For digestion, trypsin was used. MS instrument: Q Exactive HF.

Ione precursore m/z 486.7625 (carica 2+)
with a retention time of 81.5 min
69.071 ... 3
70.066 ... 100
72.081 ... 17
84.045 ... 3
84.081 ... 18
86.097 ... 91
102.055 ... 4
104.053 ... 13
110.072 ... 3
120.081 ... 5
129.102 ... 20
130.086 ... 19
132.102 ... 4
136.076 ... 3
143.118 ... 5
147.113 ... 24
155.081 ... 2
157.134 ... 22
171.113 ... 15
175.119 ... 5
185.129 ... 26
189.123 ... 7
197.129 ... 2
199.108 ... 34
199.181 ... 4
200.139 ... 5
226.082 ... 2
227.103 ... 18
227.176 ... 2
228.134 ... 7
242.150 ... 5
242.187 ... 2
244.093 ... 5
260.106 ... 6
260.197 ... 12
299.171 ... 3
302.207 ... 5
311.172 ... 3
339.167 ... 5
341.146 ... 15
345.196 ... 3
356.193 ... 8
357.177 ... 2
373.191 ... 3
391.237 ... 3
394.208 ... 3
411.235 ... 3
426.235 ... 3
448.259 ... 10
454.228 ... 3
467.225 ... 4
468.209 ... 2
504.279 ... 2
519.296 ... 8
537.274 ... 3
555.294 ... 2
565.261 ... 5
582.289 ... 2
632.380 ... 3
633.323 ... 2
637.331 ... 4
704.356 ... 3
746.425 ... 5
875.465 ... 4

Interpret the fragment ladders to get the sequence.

In neutral form, the 2+ precursor at m/z 486.7625 has a mass of 971.510 Da.

Stepping through the y ions from the C-terminus, beginning from water plus a proton (19.018):
y1 147.113: +128.095 = K
y2 260.197: +113.084 = L/I
y3 391.237: +131.040 = M
y4 448.259: +57.022 = G
y5 519.296: +71.037 = A
y6 632.380: +113.084 = L/I
y7 746.425: +114.045 = N
y8 875.465: +129.040 = E
From the end of the y ladder to the whole peptide (MH+): 97.05 = P

Starting from a proton (1.007), the b series reads from the N-terminus:
b2 227.103: +226.096 = a gap, perhaps E + P
b3 341.146: +114.043 = N
b4 454.228: +113.082 = L/I
b? 582.289: +128.061 = a gap, perhaps Q, or A + G
Taking water and the last b ion from MH+ leaves 372.22 = an unassigned stretch

Peptide matched to the spectrum: PENLAGMIK, computed mass 971.511 Da. The ladders do not distinguish L from I.

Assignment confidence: 99%
Peak annotations: 70.066 = imm P; 86.097 = imm L/I; 199.108 = a2; 185.129 = int(LA); 147.113 = y1; 157.134 = int(LA-CO); 129.102 = y1-H2O; 130.086 = y1-NH3; 227.103 = b2; 84.081 = imm K-NH3; 341.146 = b3; 104.053 = imm M; 260.197 = y2; 448.259 = y4; 519.296 = y5; 356.193 = int(NLAG); 228.134 = int(NL); 260.106 = int(AGM); 200.139 = int(NL-CO); 244.093 = int(EN); 339.167 = int(ENL-H2O); 565.261 = b6-NH3; 746.425 = y7; 242.150 = int(LAG); 875.465 = y8; 102.055 = imm E; 632.380 = y6; 84.045 = imm E-H2O; 391.237 = y3; 299.171 = int(NLA); 426.235 = a4; 454.228 = b4; 373.191 = int(LAGM); 582.289 = b6; 357.177 = int(ENL); 242.187 = y2-H2O; 226.082 = int(EN-H2O)